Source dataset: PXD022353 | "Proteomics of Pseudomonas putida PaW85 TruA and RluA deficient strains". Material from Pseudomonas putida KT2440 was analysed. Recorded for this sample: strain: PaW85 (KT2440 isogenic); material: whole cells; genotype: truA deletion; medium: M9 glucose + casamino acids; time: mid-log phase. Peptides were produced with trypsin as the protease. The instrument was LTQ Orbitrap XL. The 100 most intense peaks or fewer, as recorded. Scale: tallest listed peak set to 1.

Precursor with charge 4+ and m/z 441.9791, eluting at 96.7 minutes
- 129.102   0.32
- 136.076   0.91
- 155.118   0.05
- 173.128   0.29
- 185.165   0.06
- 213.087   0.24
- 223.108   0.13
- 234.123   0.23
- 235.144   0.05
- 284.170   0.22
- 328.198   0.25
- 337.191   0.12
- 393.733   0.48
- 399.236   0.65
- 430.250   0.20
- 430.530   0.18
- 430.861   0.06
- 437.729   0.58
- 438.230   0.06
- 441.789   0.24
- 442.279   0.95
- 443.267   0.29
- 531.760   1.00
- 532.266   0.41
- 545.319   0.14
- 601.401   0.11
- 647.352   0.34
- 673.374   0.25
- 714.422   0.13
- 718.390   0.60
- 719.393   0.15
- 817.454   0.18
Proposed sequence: KQAAPDSSYVASLYHK
Conf.: strong
Modified residues: none
Elemental formula: C79H121N21O25
Theoretical neutral mass: 1763.8842 Da
Precursor mass error: +1.7 ppm
Intensity explained: 45%
Bonds covered: 6 of 15
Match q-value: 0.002
From protein: Phosphoribosyl-ATP pyrophosphatase (hisE, Q88D14)
Position in protein: 16-31
Organism: Pseudomonas putida
Stretches of unproven order: K1-A3, P5-Y9, S12-Y14, H15-K16
Peaks accounted for:
129.10 y1-H2O
136.08 immonium Y
213.09 int(PD)
284.17 y2
328.20 b3
399.24 b4
437.73 p-NH3(4+)
647.35 y5
718.39 y6
719.39 y6 13C
817.45 y7